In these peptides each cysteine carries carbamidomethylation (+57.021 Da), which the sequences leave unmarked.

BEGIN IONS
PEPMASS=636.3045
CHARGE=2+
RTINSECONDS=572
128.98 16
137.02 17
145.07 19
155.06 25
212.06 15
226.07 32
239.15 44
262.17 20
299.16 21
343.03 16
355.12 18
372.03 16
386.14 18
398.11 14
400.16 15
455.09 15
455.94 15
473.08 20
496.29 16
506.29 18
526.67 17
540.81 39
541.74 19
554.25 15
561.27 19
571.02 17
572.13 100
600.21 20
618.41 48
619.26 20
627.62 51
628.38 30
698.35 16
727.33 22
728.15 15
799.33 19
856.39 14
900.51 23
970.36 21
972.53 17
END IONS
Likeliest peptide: ENQTTHYVGGR[Label:13C(6)15N(4)] [99%]
Formula: C46[13C]6H80N14[15N]4O19
Monoisotopic mass: 1270.5930 Da
Share of listed intensity explained: 42%
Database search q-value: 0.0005
Protein match: NAD(P)H-hydrate epimerase (NNR1, P40165)
Species: Saccharomyces cerevisiae
Fragment ions: b2-H2O (226.07), y3 (299.16), b3-NH3 (355.12), b3 (372.03), y4 (398.11), y7^2 (400.16), b4-H2O (455.09), b4 (473.08), y5 (561.27), y10^2 (572.13), prec-H2O^2 (627.62), y6 (698.35), y7 (799.33), b7-H2O (856.39), y8 (900.51)

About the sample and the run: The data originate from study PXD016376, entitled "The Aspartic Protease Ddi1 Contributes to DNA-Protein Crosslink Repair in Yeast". Sampled organism(s): Saccharomyces cerevisiae. Recorded for this sample: material: chromatin fraction. Proteolysis: trypsin. Fragmentation: HCD; instrument: Orbitrap Fusion. Expect fragment mass errors of up to 0.5 m/z.